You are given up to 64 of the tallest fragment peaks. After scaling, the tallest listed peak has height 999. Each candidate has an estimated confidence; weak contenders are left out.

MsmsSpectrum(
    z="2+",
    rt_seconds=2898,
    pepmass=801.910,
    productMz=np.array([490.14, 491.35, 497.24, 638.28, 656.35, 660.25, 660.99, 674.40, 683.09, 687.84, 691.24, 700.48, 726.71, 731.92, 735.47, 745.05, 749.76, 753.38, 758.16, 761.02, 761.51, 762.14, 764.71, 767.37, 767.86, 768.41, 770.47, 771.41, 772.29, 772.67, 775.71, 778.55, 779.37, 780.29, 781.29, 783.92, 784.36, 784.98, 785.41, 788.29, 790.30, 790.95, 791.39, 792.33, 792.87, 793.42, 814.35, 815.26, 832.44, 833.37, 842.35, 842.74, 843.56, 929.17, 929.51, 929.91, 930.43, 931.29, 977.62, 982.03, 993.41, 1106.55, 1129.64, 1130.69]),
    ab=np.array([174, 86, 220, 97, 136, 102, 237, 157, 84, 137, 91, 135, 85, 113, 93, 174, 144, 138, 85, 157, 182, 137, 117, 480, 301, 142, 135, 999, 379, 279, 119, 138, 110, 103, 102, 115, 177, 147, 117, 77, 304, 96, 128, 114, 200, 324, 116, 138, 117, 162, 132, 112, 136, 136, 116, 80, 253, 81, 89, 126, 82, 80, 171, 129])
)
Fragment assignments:
mz,ion
490.14,y5
771.41,y8 +PAI
1129.64,y12
832.44,b9
656.35,b7-H2O or y7-H2O
674.40,y7 or b7
929.51,y10 or b10
792.87,precursor-H2O++
772.29,y8 13C
1130.69,y12 13C
Candidates, best first:
#1 GSDLTSLSAPAISNGGR: very likely
Modifications: none; Monoisotopic mass: 1601.8009 Da; Matched intensity: 25%; Backbone bonds with an ion: 3 of 16; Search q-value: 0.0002

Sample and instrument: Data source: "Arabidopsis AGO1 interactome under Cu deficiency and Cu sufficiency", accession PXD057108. Origin (species): Arabidopsis thaliana. The study searches for proteins interacting with ARGONAUTE 1 (AGO1) in Arabidopsis seedlings grown under copper deficiency or copper sufficiency. Twin-Strep-tagged AGO1 complexes from independent transgenic lines were affinity purified and identified by tandem MS, with a TST-GFP line as a control for nonspecific binding. Seedlings grown 12 days on Cu-sufficient or Cu-deficient plates; TST-AGO1 complexes purified on Strep-Tactin XT; short SDS-PAGE, in-gel trypsin digestion, C18 desalting; nanoLC C18 60 min gradient, Orbitrap Fusion positive DDA Top50 with CID ion-trap MS/MS. Sample conditions: strain: Col-0; material: seedlings; time: 12 days growth; extract: Strep-Tactin affinity purification of TST-AGO1 complexes. Proteins were proteolysed with trypsin. Spectra were acquired by CID fragmentation; the instrument was Orbitrap Fusion. Fragment tolerance: 0.5 m/z.